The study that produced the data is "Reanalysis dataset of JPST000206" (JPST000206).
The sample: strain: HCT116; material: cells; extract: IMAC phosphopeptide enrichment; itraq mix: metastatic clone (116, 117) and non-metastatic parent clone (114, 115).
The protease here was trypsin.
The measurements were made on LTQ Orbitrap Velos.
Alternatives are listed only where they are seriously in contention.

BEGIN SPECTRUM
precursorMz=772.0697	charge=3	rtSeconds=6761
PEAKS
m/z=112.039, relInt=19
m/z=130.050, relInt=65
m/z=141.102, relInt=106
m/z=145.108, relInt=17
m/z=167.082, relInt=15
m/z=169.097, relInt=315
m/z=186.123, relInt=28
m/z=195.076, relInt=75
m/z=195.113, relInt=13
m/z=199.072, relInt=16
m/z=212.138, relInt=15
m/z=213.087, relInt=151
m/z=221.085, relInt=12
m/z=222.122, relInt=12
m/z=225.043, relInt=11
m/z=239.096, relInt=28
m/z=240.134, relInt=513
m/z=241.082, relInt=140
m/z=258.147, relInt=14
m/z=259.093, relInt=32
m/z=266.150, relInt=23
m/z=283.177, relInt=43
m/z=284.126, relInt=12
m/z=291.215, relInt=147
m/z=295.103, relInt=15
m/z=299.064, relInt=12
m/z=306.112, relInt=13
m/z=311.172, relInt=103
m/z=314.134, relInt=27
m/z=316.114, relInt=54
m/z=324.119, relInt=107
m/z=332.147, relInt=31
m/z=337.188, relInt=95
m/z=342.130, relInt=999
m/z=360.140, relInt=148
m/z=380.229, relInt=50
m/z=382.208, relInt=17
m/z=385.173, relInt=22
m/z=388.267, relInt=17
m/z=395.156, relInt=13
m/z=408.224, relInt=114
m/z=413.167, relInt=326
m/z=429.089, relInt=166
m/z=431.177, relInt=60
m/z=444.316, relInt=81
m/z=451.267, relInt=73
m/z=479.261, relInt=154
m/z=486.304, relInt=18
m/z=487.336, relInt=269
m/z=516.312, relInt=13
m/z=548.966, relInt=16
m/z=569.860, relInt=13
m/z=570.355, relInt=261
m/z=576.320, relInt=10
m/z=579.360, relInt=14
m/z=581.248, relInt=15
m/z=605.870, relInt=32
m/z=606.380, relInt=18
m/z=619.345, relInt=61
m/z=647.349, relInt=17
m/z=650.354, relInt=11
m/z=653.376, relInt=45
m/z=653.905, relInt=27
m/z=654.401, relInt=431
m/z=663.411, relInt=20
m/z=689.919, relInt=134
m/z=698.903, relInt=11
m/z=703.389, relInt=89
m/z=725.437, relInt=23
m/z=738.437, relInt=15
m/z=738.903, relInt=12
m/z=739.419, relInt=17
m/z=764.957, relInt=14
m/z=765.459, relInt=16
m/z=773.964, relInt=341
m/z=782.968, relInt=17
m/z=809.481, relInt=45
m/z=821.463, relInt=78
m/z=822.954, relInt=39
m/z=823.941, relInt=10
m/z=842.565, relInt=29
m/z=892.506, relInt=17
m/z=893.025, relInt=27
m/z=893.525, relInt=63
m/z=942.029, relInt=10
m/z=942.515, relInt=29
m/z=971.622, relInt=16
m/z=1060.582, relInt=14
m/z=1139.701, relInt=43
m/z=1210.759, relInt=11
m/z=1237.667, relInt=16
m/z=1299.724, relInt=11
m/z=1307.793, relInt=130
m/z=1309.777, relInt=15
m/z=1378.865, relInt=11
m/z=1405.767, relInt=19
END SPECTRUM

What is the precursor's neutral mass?
Mass (neutral) 2313.187 Da, computed as (m/z − 1.00728) × 3.

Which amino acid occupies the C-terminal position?
K, that is, lysine.

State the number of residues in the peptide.
Its length is 20 residues.

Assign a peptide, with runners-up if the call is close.
[+42.0106]-SETAPAAPAAPAPAEK[+144.1021]T[+79.9663]PVK[+144.1021]
P(correct): 0.99
Competing matches: none found

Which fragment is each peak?
b1 at 130.050, internal AP-CO at 141.102, tag ion at 145.108, internal AP at 169.097, internal APA at 240.134, b2-H2O at 241.082, b2 at 259.093, internal PAP at 266.150, y1 at 291.215, internal APAA at 311.172, a3 at 332.147, internal PAAP at 337.188, b3-H2O at 342.130, b3 at 360.140, internal PAAPA at 408.224, b4-H2O at 413.167, b4 at 431.177, internal PAAPAA at 479.261, y3 at 487.336, y8-H3PO4++ at 570.355, y9-H3PO4++ at 605.870, y8++ at 619.345, y10-H3PO4++ at 654.401, y11-H3PO4++ at 689.919, y10++ at 703.389, y12-H3PO4++ at 725.437, y11++ at 738.903, y13-H3PO4++ at 773.964, y14-H3PO4++ at 809.481, y13++ at 822.954, y5-H3PO4 at 842.565, y16-H3PO4++ at 893.525, y16++ at 942.515, y6-H3PO4 at 971.622, y8-H3PO4 at 1139.701, y10-H3PO4 at 1307.793, y10 at 1405.767

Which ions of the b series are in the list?
b1, b2, b3 and b4.

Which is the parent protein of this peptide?
Histone H1.4 (H1-4, P10412), residues 2 to 21.

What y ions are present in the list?
y1, y3, y8, y10, y11, y13 and y16.

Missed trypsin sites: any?
The count is 1, after K16.